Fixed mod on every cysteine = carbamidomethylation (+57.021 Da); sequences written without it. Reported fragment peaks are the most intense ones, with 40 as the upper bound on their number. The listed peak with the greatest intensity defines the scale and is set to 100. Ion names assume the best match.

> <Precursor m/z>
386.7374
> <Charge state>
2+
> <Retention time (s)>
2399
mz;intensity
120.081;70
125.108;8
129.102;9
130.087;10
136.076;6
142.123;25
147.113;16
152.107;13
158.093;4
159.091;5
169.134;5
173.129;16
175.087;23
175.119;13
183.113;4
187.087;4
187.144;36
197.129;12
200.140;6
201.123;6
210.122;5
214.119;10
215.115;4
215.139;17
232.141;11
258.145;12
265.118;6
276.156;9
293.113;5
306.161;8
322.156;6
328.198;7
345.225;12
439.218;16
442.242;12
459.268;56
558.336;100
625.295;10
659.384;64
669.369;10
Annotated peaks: 175.119: y1, 232.141: y2, 345.225: y3, 459.268: y4, 558.336: y5, 659.384: y6, 215.139: b2, 158.093: y1-NH3, 215.115: y2-NH3, 328.198: y3-NH3, 442.242: y4-NH3, 197.129: b2-H2O, 187.144: a2, 173.129: internal-TV-CO, 183.113: internal-TV-H2O, 201.123: internal-TV, 214.119: internal-VN
Peptide call: LTVNIGR
Match confidence: 0.99
Calculated mass: 771.4603 Da; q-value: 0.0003; Residues the ladder does not order: none

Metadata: Taxonomy: Clostridioides difficile 630. The study characterises CotL, a spore coat protein of Clostridioides difficile needed for assembly of the spore coat and exosporium. Shotgun proteomics of purified spores was used to identify spore proteins. Only one run, from strain 630 spores, is deposited here. Sample conditions: strain: 630; material: spores; extract: total spore proteins, urea 8 M. Proteins were subjected to digestion with trypsin. How were the spectra acquired? On Q Exactive HF, using HCD.